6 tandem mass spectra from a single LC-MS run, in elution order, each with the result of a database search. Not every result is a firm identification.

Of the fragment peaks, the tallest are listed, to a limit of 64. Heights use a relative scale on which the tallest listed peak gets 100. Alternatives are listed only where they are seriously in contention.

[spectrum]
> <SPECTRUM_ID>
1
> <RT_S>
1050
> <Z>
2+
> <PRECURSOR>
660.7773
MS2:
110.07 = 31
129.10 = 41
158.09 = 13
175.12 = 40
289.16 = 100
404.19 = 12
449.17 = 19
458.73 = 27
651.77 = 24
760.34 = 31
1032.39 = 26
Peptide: EC[+57.0215]DRPC[+57.0215]VN[+0.9840]GGR
Probability: 99%
Modifications: carbamidomethylation on C2, carbamidomethylation on C6 and deamidation on N8
Ions assigned: 289.16: y3; 175.12: y1; 760.34: y7; 458.73: y8^2+; 1032.39: b8; 651.77: prec-H2O^2+; 158.09: y1-NH3; 404.19: y4

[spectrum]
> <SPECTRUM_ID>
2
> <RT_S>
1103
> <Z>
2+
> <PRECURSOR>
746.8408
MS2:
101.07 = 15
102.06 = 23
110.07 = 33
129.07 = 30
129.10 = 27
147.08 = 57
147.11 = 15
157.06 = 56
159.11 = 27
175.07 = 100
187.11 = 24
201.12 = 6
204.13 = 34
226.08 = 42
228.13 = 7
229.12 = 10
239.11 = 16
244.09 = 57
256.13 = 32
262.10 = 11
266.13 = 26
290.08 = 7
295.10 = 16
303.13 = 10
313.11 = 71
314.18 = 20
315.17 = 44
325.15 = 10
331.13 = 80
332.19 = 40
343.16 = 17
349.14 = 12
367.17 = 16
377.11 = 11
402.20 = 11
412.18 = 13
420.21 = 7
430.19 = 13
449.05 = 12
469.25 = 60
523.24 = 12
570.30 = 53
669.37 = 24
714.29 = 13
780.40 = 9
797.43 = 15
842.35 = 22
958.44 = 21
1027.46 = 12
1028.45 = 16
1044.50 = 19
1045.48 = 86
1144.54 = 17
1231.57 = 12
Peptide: SSSSVSC[+57.0215]Q[+0.9840]VTHQGK
Probability: 98%
Modifications: carbamidomethylation on C7 and deamidation on Q8
Ions assigned: 175.07: b2; 1045.48: y9; 331.13: b4-H2O; 469.25: y4; 147.08: a2; 244.09: b3-H2O; 157.06: b2-H2O; 570.30: y5; 315.17: y3-NH3; 332.19: y3; 204.13: y2; 110.07: immonium H; 129.10: y1-H2O; 266.13: HQ internal; 187.11: y2-NH3; 669.37: y6; 958.44: y8; 314.18: y3-H2O; 1144.54: y10; 1028.45: y9-NH3; 367.17: THQ internal; 239.11: TH internal; 101.07: immonium Q; 147.11: y1; 430.19: b5-H2O; 523.24: y9^2+; 1231.57: y11; 1027.46: y9-H2O; 349.14: b4; 262.10: b3; 377.11: SC[+57.0215]Q[+0.9840] internal; 229.12: Q[+0.9840]V internal; 780.40: y7-H2O; 290.08: C[+57.0215]Q[+0.9840] internal; 201.12: VT internal

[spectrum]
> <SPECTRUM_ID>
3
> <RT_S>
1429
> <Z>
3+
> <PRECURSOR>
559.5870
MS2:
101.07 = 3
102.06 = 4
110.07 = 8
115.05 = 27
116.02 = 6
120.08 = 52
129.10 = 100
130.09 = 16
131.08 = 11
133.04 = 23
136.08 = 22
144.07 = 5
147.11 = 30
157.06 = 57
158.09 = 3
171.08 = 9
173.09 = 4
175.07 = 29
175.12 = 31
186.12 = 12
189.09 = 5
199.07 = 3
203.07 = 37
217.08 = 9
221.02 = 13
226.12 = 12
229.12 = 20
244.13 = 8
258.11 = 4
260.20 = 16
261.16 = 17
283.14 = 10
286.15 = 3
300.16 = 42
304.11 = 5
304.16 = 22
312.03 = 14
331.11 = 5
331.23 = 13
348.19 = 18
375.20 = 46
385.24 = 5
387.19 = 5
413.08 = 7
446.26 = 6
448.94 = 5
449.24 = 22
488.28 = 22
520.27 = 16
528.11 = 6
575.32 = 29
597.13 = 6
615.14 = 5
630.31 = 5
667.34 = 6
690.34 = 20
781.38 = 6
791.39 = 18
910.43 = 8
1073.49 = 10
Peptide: SDTN[+0.9840]GKYENFATSNK
Probability: 90%
Modifications: deamidation on N4
Ions assigned: 129.10: y1-H2O; 120.08: immonium F; 203.07: b2; 147.11: y1; 175.07: a2; 136.08: immonium Y; 449.24: y4; 348.19: y3; 261.16: y2; 130.09: y1-NH3; 520.27: y5; 131.08: y2^2+; 1073.49: y9; 910.43: y8; 244.13: y2-NH3; 781.38: y7; 667.34: y6; 304.11: b3; 102.06: immonium E

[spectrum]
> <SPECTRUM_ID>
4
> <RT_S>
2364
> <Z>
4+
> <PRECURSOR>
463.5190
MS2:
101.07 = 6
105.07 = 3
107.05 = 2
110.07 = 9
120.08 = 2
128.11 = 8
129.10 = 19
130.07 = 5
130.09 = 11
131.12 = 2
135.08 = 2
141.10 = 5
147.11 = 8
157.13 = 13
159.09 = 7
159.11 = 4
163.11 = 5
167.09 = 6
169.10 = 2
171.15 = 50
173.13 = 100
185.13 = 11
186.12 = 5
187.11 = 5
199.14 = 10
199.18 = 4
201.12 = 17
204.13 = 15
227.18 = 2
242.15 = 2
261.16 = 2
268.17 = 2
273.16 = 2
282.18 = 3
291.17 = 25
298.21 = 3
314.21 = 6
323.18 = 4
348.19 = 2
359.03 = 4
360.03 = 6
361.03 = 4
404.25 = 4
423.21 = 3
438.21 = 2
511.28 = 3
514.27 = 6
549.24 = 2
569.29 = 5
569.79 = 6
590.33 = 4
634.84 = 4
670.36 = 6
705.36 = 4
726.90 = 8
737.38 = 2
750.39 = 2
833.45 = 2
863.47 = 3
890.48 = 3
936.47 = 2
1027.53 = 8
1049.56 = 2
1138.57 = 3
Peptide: VVSILAIQH[+57.0215]KDWLSGK
Probability: 50%
Alternative assignments: VVSILAIQHK[+57.0215]DWLSGK (prob. 20%); another sequence or form (prob. 30%)
Ions assigned, taking the likeliest candidate: 173.13: SI-CO internal; 171.15: a2; 291.17: y3; 129.10: y1-H2O; 201.12: SI internal; 204.13: y2; 157.13: LA-CO internal; 185.13: LA internal; 130.09: y1-NH3; 199.14: b2; 110.07: immonium H; 147.11: y1; 726.90: y12^2+; 1027.53: y8; 159.09: immonium W; 670.36: y11^2+; 314.21: SIL internal; 514.27: y8^2+; 101.07: immonium Q; 569.79: y9-NH3^2+; 186.12: y2-H2O; 187.11: y2-NH3; 569.29: y9-H2O^2+; 323.18: H[+57.0215]K internal; 705.36: y6; 404.25: y4; 590.33: y5; 634.84: y10^2+; 199.18: IL-CO internal; 298.21: ILA internal; 1138.57: y9-NH3; 242.15: IQ internal; 227.18: IL internal; 833.45: y7; 438.21: H[+57.0215]KD internal; 273.16: y3-H2O; 268.17: b3-H2O

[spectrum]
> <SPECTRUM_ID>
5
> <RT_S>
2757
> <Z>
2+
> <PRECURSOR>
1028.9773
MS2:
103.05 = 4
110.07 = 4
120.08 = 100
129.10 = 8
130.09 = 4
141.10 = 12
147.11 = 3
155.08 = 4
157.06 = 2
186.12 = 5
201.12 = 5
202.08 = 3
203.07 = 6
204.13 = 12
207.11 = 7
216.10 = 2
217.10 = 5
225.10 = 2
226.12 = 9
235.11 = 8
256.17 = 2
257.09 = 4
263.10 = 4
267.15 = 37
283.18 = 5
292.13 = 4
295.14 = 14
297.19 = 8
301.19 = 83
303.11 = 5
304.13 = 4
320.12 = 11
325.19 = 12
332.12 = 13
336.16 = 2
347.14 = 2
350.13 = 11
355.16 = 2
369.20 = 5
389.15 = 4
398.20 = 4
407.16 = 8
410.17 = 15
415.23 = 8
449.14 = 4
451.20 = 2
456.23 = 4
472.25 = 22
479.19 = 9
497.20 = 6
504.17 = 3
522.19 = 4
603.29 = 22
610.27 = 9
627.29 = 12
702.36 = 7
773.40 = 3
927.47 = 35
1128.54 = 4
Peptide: unidentified

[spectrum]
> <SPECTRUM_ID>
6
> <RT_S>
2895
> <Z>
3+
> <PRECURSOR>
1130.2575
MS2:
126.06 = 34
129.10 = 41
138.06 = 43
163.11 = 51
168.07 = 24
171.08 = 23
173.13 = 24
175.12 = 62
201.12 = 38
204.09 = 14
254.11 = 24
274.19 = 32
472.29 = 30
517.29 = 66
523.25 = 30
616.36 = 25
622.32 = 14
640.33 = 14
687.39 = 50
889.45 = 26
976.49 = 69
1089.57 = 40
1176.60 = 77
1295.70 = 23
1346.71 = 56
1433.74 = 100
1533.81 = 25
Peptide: ESGPGLVKPSQTLSLTC[+57.0215]TVSGLSLSSN[+0.9840]AVGWVR
Probability: 90%
Modifications: carbamidomethylation on C17 and deamidation on N27
Ions assigned: 1433.74: y14; 1176.60: y11; 976.49: y9; 517.29: y4; 175.12: y1; 1346.71: y13; 687.39: y6; 1089.57: y10; 201.12: LS internal; 274.19: y2; 523.25: b6-H2O; 889.45: y8; 616.36: y5; 173.13: LS-CO internal; 622.32: b7-H2O; 640.33: b7

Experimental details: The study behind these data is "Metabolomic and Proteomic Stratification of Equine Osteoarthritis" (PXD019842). Derived from Equus caballus. Sample conditions: material: synovial fluid; extract: native (no depletion). Protein digestion was performed with trypsin. The instrument in this experiment was Q Exactive.